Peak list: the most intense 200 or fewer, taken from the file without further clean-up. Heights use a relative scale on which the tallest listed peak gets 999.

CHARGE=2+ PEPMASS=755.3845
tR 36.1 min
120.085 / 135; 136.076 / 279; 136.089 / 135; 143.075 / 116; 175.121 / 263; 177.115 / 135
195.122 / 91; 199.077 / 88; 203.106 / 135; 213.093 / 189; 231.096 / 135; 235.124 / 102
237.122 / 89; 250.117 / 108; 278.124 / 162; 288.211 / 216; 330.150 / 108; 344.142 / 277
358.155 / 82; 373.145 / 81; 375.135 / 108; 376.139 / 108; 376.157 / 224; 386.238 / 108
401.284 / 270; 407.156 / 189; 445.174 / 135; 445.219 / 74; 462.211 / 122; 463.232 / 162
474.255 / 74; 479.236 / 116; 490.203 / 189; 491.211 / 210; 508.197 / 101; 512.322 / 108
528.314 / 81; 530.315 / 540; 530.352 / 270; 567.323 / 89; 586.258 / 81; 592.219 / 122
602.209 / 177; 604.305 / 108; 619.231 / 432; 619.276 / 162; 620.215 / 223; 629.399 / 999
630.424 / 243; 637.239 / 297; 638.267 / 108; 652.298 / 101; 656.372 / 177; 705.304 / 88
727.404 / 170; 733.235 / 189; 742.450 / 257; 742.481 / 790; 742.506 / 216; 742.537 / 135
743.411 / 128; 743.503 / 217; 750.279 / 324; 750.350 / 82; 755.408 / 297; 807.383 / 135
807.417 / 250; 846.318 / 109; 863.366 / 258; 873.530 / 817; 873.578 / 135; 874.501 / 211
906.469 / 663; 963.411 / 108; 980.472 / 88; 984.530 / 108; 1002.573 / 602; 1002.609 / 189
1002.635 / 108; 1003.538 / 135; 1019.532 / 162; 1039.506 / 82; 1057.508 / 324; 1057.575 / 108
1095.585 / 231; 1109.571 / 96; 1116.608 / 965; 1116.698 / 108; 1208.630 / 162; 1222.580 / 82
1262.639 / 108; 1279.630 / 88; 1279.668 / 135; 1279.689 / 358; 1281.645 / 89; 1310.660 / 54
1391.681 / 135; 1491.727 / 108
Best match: ETYNEMLVELIR
Chance of being right: 0.99
Modifications: none; Molecular formula: C66H108N16O22S; Monoisotopic mass: 1508.7545 Da; Mass error: -0.0 ppm; Explained intensity: 47%; Bonds covered: 10 of 11; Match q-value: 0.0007; Precursor neutral mass: 1508.754 Da
Interpreted peaks: 136.076 is immonium Y | 175.121 is y1 | 203.106 is a2 | 213.093 is b2-H2O | 231.096 is b2 | 288.211 is y2 | 375.135 is internal NEM | 376.157 is b3-H2O | 401.284 is y3 | 407.156 is internal YNE | 490.203 is b4-H2O | 508.197 is b4 | 512.322 is y4-H2O | 530.315 is y4 | 619.231 is b5-H2O | 620.215 is b5-NH3 | 629.399 is y5 | 637.239 is b5 | 742.481 is y6 | 750.279 is b6-H2O | 863.366 is b7-H2O | 873.530 is y7 | 963.411 is b8-NH3 | 980.472 is b8 | 984.530 is y8-H2O | 1002.573 is y8 | 1116.608 is y9 | 1222.580 is b10 | 1262.639 is y10-NH3 | 1279.668 is y10

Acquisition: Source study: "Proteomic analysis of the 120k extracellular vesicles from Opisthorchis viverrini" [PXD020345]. The sample was sourced from Opisthorchis viverrini. Sample conditions: material: 120k extracellular vesicles from adult worm excretory/secretory products; medium: RPMI 1640 with 1% glucose; extract: intravesicular cargo proteins (sonication release); fraction: gel slice 2. Proteolytic enzyme: trypsin. Spectrometer: TripleTOF 6600.